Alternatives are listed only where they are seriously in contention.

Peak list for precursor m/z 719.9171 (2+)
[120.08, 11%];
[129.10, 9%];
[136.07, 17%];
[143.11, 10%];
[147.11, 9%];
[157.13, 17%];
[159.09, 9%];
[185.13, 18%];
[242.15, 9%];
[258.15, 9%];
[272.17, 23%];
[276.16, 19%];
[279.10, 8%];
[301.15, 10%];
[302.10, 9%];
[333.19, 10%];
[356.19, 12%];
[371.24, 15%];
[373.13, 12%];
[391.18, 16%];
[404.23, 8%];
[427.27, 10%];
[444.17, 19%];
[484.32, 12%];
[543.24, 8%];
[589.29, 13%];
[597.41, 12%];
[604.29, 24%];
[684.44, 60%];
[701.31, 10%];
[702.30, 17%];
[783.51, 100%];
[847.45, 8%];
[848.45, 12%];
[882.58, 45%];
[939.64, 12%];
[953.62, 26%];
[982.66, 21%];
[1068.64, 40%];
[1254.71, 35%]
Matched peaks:
272.17	y2
371.24	y3
484.32	y4
597.41	y5
684.44	y6
783.51	y7
882.58	y8
953.62	y9
1068.64	y10
1254.71	y12
242.15	b3
302.10	int GED
373.13	int AGED
Putative peptide: LAGEDAVVSLIVPR
Estimated probability: 0.99
Other candidates: -
Mods: none
Molecular formula: C64H111N17O20
Monoisotopic mass: 1437.8191 Da
Share of listed intensity explained: 54%
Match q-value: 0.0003
From protein: DNA gyrase subunit A (gyrA, A0A7H8UF28)
Position in protein: 726-739
Organism: Enterobacter cloacae
Residues the ladder does not order: L1-A2, P13-R14

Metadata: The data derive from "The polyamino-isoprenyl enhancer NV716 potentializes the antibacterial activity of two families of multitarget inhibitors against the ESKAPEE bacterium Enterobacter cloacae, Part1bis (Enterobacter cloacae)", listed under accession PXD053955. Species sampled: Enterobacter cloacae. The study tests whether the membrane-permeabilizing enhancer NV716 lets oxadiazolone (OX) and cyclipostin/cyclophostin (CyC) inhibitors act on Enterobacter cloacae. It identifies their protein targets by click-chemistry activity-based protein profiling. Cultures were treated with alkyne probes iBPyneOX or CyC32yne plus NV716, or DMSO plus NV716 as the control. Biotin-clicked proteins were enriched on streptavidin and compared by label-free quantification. The sample: strain: ATCC 23355; material: cell lysate; extract: streptavidin enrichment of click-labelled proteins. The proteins had been digested by trypsin. Measurements were performed with Q Exactive Plus as the instrument. The software merged each recognised isotope cluster into one peak at charge 1.